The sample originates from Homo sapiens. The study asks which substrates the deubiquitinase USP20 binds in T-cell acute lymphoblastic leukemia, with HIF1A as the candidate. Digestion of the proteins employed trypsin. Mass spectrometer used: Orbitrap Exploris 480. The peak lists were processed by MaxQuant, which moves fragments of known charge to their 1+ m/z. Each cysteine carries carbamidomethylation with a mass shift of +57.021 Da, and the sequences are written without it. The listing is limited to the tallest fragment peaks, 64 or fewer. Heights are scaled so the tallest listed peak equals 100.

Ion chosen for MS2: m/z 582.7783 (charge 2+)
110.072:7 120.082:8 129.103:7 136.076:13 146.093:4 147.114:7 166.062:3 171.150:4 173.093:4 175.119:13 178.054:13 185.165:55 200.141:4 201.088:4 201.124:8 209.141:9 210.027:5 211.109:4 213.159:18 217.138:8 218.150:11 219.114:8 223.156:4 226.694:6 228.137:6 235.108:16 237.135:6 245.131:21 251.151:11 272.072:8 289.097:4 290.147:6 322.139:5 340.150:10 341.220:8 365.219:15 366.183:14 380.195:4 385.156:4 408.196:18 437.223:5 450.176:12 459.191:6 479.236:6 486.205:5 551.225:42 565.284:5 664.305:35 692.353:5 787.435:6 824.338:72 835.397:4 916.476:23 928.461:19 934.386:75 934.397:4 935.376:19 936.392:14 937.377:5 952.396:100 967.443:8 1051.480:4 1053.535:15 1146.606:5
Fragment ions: 175.119 y1 +R, 290.147 y2 +D, 450.176 y3 +C, 551.225 y4 +T, 664.305 y5 +L, 824.338 y6 +C, 952.396 y7 +Q, 1051.480 y8 +V, 213.159 b2 +LV, 341.220 b3 +Q, 934.386 y7-H2O, 935.376 y7-NH3, 185.165 a2, 289.097 internal QC
Interpretation: LVQCLTCDR
Est. probability: 99%
Formula: C46H81N15O16S2
Precursor error: -0.6 ppm
Intensity explained: 53%
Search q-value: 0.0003
Source protein: Ubiquitin carboxyl-terminal hydrolase 20 (USP20, Q9Y2K6)
Taxon: Homo sapiens
Cleavage: one end was not made by the enzyme
Stretches of unproven order: none